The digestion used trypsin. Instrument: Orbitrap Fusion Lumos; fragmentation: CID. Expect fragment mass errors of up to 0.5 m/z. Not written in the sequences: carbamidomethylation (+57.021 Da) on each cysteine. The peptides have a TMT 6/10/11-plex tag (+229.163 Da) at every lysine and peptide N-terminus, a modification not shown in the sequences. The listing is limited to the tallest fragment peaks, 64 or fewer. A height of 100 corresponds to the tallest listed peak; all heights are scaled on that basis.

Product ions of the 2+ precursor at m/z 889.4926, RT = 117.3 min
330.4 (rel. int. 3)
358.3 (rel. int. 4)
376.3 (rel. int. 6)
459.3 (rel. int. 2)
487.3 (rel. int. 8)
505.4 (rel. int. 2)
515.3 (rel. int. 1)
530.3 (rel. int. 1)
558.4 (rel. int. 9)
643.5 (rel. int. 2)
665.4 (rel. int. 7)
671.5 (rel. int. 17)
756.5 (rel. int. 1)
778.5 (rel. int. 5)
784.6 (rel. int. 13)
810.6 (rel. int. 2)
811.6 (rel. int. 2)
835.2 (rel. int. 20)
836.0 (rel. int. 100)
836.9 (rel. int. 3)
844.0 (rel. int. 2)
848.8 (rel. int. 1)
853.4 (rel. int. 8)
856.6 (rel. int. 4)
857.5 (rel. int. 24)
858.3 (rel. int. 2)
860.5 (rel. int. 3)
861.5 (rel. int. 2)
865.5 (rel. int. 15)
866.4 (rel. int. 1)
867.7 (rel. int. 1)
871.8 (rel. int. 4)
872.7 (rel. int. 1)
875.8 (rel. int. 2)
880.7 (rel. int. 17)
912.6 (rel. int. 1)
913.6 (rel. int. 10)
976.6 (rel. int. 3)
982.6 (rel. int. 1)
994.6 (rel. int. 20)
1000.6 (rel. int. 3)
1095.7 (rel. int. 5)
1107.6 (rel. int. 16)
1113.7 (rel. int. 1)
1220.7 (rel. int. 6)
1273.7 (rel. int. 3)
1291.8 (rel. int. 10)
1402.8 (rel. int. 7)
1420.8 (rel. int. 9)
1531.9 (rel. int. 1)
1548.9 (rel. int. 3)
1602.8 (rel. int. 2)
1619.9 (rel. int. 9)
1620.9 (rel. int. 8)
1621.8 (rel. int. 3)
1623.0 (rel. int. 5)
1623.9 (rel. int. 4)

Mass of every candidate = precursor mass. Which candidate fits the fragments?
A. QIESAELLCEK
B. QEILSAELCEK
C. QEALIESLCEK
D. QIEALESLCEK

Answer: C, QEALIESLCEK. Matched b and y ions per candidate: 10 for A, 13 for B, 20 for C and 16 for D.

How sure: confident, 99%
Explained peaks: 330.4 = a1; 358.3 = b1; 376.3 = y1; 459.3 = a2; 487.3 = b2; 505.4 = y2; 530.3 = a3; 558.4 = b3; 643.5 = a4; 665.4 = y3; 671.5 = b4; 778.5 = y4; 784.6 = b5; 865.5 = y5; 866.4 = y5 iso1; 880.7 = precursor-H2O²⁺; 913.6 = b6; 976.6 = y6-H2O; 982.6 = b7-H2O; 994.6 = y6; 1000.6 = b7; 1095.7 = b8-H2O; 1107.6 = y7; 1113.7 = b8; 1220.7 = y8; 1291.8 = y9; 1420.8 = y10